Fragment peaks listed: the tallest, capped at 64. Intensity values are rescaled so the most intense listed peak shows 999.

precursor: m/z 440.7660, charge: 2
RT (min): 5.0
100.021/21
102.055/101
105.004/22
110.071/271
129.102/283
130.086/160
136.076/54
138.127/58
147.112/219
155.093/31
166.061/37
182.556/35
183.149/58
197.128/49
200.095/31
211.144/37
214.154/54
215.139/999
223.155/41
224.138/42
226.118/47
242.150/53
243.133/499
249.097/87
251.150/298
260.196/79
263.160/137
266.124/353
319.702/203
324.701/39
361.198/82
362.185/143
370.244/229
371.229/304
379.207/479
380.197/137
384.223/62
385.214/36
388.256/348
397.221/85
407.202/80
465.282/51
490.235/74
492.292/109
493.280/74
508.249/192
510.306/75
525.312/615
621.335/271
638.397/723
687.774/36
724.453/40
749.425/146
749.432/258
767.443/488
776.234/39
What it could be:
- LELHQLK 85%
- IELHQLK 15%
Mass alone cannot separate the I and L versions.
PTMs: none | Calculated monoisotopic mass: 879.5178 Da | Precursor error: -0.4 ppm | Cleavages seen: 6 of 6 | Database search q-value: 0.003 | Order not shown by the fragments: none
Interpreted peaks for the first candidate: 102.055 immonium E, 110.071 immonium H, 129.102 y1-18, 130.086 y1-17, 147.112 y1, 214.154 int QL-28, 215.139 a2, 223.155 int LH-28, 242.150 int QL, 243.133 b2, 251.150 int LH, 260.196 y2, 263.160 y4^2, 266.124 int HQ, 319.702 y5^2, 370.244 y3-18, 371.229 y3-17, 379.207 int LHQ, 384.223 y6^2, 388.256 y3, 465.282 a4, 492.292 int LHQL, 493.280 b4, 508.249 int ELHQ, 525.312 y4, 621.335 b5, 638.397 y5, 749.432 y6-18, 767.443 y6

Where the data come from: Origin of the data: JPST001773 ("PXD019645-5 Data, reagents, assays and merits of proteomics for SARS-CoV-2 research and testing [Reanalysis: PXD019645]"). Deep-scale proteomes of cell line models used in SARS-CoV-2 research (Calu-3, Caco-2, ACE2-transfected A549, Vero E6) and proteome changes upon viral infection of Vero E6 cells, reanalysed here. Enzyme: trypsin. The mass spectrometer was Orbitrap Fusion Lumos.